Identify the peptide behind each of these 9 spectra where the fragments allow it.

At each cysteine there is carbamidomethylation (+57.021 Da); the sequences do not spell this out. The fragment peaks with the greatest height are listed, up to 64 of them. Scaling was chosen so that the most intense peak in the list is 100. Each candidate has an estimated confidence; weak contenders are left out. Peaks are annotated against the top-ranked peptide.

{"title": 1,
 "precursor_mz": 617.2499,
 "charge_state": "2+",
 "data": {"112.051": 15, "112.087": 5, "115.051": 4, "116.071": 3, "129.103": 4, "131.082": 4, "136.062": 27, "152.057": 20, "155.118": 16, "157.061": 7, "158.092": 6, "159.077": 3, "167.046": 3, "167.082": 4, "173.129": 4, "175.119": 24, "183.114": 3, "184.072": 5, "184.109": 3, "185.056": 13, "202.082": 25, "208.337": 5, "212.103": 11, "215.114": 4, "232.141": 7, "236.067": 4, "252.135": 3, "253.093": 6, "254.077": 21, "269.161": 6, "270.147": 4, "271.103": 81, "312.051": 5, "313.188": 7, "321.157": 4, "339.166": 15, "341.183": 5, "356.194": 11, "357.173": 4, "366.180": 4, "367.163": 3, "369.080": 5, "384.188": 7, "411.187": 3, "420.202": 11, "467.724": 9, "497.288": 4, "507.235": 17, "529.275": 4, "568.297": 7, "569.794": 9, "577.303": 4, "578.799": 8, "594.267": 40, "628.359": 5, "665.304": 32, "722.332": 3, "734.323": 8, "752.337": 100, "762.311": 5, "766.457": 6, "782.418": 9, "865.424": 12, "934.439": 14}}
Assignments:
175.119,y1+ +R
232.141,y2+ +G
420.202,y4+ +GM
507.235,y5+ +S
594.267,y6+ +S
665.304,y7+ +A
752.337,y8+ +S
865.424,y9+ +I
202.082,b2+ +SN
369.080,b3+ +S[+79.9663]
158.092,y1-NH3+
215.114,y2-NH3+
734.323,y8-H2O+
934.439,y10-H3PO4+
467.724,y10-H3PO4++
184.072,b2-H2O+
185.056,b2-NH3+
271.103,b3-H3PO4+
384.188,b4-H3PO4+
131.082,SA-CO internal
159.077,SA internal
112.087,immonium R-NH3
Peptide: SNS[+79.9663]ISASSGMGR
ID confidence: high, 99%
Modified residues: phosphorylation on S3
Bonds covered: 9 of 11
Species: Neurospora crassa
Neutral mass: 1232.485 Da

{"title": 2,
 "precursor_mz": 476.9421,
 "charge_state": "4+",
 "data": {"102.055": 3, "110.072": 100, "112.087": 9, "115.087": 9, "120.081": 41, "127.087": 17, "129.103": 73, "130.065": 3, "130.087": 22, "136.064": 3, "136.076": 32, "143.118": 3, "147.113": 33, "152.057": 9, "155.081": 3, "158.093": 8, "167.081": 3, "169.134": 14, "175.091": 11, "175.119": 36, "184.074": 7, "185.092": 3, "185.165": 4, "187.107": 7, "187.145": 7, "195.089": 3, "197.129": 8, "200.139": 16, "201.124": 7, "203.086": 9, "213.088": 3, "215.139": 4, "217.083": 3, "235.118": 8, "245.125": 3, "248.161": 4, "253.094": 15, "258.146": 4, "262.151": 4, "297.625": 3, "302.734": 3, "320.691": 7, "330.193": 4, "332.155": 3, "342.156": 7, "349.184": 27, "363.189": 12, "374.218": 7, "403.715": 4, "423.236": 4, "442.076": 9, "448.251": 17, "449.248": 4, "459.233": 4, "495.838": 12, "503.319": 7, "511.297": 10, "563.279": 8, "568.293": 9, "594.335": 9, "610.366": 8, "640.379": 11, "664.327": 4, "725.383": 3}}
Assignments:
175.119,y1+ +R
262.151,y2+ +S
349.184,y3+ +S
448.251,y4+ +V
563.279,y5+ +D
664.327,y6+ +T
253.094,b2+ +HD
158.093,y1-NH3+
245.125,y2-NH3+
332.155,y3-NH3+
110.072,immonium H
112.087,immonium R-NH3
136.076,immonium Y
Peptide: HDSY[+79.9663]HDDKYTDVSSR
ID confidence: low, 40%
Alternative assignments: HDSYHDDKY[+79.9663]TDVSSR, very low, 35%; HDS[+79.9663]YHDDKYTDVSSR, very low, 25%
The site of the modification is ambiguous.
Species: Neurospora crassa
Neutral mass: 1903.739 Da

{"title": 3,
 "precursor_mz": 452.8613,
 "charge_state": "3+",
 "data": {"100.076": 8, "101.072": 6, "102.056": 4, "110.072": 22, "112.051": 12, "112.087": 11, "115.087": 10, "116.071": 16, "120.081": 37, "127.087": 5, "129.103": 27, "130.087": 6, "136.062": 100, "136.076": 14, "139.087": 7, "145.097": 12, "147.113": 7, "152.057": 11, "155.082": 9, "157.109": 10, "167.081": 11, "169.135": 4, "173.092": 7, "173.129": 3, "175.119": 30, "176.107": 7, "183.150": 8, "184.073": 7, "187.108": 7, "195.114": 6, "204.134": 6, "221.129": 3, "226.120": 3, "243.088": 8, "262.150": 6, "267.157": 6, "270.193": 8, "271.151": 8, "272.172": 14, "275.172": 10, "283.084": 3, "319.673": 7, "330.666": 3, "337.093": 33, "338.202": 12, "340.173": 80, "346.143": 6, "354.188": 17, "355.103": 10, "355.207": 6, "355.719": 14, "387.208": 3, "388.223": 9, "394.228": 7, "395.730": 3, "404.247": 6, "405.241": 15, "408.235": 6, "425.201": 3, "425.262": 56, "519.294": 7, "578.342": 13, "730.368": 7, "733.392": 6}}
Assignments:
175.119,y1+ +R
262.150,y2+ +S
730.368,y6+
157.109,y1-H2O+
346.143,b3-NH3+
221.129,a2+
110.072,immonium H
112.087,immonium R-NH3
120.081,immonium F
Peptide: FTNS[+79.9663]PPHSFSR
ID confidence: medium, 65%
Alternative assignments: FT[+79.9663]NSPPHSFSR, very low, 25%
The site of the modification is ambiguous.
Species: Neurospora crassa
Neutral mass: 1355.562 Da

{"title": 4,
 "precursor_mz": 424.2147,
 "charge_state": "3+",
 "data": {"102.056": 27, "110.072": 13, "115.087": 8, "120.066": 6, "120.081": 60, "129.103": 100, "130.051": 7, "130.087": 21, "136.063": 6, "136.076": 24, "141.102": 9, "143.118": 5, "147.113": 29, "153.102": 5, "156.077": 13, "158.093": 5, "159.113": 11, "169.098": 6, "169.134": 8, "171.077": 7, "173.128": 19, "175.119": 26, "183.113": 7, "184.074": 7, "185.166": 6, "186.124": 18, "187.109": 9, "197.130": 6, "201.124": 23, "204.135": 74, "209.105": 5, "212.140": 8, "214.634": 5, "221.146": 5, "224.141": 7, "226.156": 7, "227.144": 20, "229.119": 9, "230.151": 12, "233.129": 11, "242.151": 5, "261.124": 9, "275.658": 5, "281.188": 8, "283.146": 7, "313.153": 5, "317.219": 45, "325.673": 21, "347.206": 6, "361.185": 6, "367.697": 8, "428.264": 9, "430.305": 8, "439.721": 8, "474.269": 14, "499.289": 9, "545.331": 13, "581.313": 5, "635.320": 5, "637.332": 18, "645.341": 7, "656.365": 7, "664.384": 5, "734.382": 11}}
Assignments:
147.113,y1+ +K
204.135,y2+ +G
317.219,y3+ +L
159.113,y3++
430.305,y4+ +I
545.331,y5+ +D
230.151,b2+ +TK
129.103,y1-H2O+
130.087,y1-NH3+
186.124,y2-H2O+
187.109,y2-NH3+
656.365,y6-H2O+
212.140,b2-H2O+
499.289,b5-H3PO4+
102.056,immonium E
Peptide: TKS[+79.9663]SLEDILGK
ID confidence: low, 45%
Alternative assignments: TKSS[+79.9663]LEDILGK, low, 45%; T[+79.9663]KSSLEDILGK, very low, 5%
The site of the modification is ambiguous.
Species: Neurospora crassa
Neutral mass: 1269.622 Da

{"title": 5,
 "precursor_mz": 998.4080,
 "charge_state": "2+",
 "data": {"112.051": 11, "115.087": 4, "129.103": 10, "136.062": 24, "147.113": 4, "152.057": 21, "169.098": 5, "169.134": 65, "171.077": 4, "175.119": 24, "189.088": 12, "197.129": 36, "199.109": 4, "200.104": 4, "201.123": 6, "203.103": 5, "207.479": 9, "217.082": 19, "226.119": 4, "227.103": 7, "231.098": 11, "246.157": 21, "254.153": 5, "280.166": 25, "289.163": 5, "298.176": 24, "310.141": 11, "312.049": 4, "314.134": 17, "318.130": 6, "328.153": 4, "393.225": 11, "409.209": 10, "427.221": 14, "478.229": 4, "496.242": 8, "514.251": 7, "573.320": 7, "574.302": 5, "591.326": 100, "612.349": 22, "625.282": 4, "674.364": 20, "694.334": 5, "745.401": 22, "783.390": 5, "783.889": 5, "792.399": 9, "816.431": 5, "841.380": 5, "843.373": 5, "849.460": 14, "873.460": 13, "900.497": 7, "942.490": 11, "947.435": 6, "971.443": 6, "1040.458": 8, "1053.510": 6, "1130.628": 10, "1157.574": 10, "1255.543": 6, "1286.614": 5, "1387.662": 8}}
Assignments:
175.119,y1+ +R
246.157,y2+ +A
393.225,y3+ +F
591.326,y5+ +PT
843.373,y7+ +AT[+79.9663]
971.443,y9+ +GA
217.082,b2+ +SE
314.134,b3+ +P
514.251,b5+ +VT
573.320,y5-H2O+
574.302,y5-NH3+
674.364,y6-H3PO4+
745.401,y7-H3PO4+
816.431,y8-H3PO4+
873.460,y9-H3PO4+
1040.458,y10-H3PO4+
1255.543,y12-H3PO4+
841.380,y16-H3PO4++
496.242,b5-H2O+
625.282,b6-H2O+
189.088,a2+
169.134,PV-CO internal
197.129,PV internal
199.109,PT internal
200.104,GAA internal
201.123,VT internal
203.103,TE-CO internal
227.103,EP internal
231.098,TE internal
280.166,PVT-H2O internal
298.176,PVT internal
318.130,TES internal
427.221,EPVT internal
Peptide: SEPVTESQS[+79.9663]GAAT[+79.9663]PTFAR
ID confidence: medium, 65%
Alternative assignments: SEPVTES[+79.9663]QSGAAT[+79.9663]PTFAR, very low, 30%
The site of the modification is ambiguous.
Species: Neurospora crassa
Neutral mass: 1994.801 Da

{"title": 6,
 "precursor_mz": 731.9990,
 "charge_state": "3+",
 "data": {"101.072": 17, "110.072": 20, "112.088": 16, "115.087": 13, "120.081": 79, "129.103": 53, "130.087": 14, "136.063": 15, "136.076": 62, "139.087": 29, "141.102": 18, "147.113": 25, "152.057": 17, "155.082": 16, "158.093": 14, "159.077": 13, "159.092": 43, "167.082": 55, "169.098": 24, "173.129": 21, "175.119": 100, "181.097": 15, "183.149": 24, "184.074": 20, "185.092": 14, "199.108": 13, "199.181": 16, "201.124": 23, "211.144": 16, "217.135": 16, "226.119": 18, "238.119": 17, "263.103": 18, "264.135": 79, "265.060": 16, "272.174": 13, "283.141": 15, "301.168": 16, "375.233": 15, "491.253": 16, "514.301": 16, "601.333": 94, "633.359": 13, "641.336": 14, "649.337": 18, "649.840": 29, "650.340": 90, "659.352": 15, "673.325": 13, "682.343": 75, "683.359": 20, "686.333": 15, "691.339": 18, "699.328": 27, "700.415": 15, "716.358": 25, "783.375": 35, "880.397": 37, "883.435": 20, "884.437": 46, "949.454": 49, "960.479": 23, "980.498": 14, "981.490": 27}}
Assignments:
175.119,y1+ +R
686.333,y5+
783.375,y6+ +P
263.103,b2+ +FD
158.093,y1-NH3+
949.454,y8-H3PO4+
699.328,prec-H3PO4+++
283.141,PGQ internal
101.072,immonium Q
112.088,immonium R-NH3
120.081,immonium F
136.076,immonium Y
Peptide: FDLSPTGTGSALPS[+79.9663]PGQYYR
ID confidence: medium, 80%
Alternative assignments: FDLS[+79.9663]PTGTGSALPSPGQYYR, very low, 5%
The site of the modification is ambiguous.
Species: Neurospora crassa
Neutral mass: 2192.975 Da

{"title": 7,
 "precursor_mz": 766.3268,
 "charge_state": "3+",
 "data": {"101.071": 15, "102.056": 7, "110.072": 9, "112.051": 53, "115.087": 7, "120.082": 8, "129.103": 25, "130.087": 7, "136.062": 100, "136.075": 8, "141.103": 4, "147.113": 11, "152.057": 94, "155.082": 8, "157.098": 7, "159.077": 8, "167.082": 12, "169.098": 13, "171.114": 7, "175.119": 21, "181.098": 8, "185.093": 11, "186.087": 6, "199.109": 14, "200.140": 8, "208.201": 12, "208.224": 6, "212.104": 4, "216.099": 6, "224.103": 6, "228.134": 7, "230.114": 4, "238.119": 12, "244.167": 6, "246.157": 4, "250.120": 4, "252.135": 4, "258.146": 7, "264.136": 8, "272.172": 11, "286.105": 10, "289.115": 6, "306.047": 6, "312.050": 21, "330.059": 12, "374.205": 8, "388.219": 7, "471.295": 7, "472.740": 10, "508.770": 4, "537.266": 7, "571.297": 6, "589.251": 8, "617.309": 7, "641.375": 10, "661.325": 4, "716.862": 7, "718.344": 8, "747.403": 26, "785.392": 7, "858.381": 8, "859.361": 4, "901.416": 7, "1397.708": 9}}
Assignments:
175.119,y1+ +R
661.325,y6+
747.403,b7+
374.205,b7++
212.104,b4-NH3++
472.740,b9-H3PO4++
110.072,immonium H
Peptide: ARPDHGLNT[+79.9663]PATASS[+79.9663]PTSNSR
ID confidence: very low, 20%
Alternative assignments: ARPDHGLNT[+79.9663]PATAS[+79.9663]SPTSNSR, very low, 20%; APSSFRLDGNENT[+79.9663]HNDDAEK, very low, 10%; ARPDHGLNT[+79.9663]PAT[+79.9663]ASSPTSNSR, very low, 10%
Neutral mass: 2295.959 Da

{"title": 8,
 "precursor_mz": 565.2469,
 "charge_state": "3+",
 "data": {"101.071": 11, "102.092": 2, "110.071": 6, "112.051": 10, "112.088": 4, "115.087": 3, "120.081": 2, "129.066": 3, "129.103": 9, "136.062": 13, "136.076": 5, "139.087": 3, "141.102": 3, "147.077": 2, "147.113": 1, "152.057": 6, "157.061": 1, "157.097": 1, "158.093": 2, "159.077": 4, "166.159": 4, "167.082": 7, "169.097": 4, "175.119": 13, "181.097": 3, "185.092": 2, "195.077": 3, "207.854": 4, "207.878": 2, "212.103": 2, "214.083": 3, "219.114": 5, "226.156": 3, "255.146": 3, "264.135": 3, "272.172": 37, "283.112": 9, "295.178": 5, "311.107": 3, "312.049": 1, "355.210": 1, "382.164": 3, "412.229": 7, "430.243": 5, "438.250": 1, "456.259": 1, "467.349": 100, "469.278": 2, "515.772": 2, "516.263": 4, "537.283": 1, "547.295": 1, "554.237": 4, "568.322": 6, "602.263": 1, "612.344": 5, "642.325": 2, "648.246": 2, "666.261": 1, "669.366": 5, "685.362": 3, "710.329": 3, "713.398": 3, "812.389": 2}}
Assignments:
175.119,y1+ +R
272.172,y2+ +P
554.237,y4+ +TT[+79.9663]
710.329,y6+ +GV
311.107,b2+ +M[+15.9949]Y
158.093,y1-NH3+
255.146,y2-NH3+
355.210,y3-H3PO4+
456.259,y4-H3PO4+
612.344,y6-H3PO4+
713.398,y7-H3PO4+
666.261,b7-H2O+
283.112,a2+
101.071,immonium Q
112.088,immonium R-NH3
136.076,immonium Y
Peptide: M[+15.9949]YGTGTGAQTGVTT[+79.9663]PR
ID confidence: fairly high, 85%
Modified residues: oxidation on M1 and phosphorylation on T14
Bonds covered: 5 of 15
Species: Neurospora crassa
Neutral mass: 1692.719 Da

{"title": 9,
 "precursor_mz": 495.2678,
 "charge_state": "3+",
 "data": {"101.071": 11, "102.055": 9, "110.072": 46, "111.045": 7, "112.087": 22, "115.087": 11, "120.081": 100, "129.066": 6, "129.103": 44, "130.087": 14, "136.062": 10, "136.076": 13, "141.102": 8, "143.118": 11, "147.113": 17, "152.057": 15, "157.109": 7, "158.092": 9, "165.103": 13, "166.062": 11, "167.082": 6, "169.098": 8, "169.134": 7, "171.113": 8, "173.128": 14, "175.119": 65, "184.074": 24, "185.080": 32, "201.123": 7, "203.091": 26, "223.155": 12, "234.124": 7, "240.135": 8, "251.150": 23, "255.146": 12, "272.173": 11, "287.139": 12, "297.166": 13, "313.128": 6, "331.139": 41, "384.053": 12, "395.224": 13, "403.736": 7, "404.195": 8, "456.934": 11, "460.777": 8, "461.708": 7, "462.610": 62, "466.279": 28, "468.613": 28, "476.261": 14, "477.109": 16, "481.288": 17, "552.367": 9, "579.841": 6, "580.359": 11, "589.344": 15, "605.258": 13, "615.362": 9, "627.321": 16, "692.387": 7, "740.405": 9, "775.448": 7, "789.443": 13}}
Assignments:
175.119,y1+ +R
272.173,y2+ +P
466.279,y4+ +PP
403.736,y7++ +PSR
157.109,y1-H2O+
158.092,y1-NH3+
255.146,y2-NH3+
692.387,y6-NH3+
789.443,y7-NH3+
395.224,y7-NH3++
579.841,y11-H3PO4++
615.362,y12-H3PO4++
297.166,b3-H3PO4+
481.288,b5-H3PO4+
580.359,b6-H3PO4+
460.777,b9-H3PO4++
462.610,prec-H3PO4+++
112.087,immonium R-NH3
Peptide: RAS[+79.9663]LAVPSRPPPR
ID confidence: high, 99%
Modified residues: phosphorylation on S3
Bonds covered: 4 of 12
Species: Neurospora crassa
Neutral mass: 1482.782 Da

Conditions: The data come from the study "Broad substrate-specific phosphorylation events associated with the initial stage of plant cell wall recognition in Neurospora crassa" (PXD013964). Derived from Neurospora crassa. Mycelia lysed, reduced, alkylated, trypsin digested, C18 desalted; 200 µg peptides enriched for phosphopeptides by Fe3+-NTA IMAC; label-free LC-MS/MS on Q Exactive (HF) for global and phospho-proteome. Cleavage enzyme: trypsin.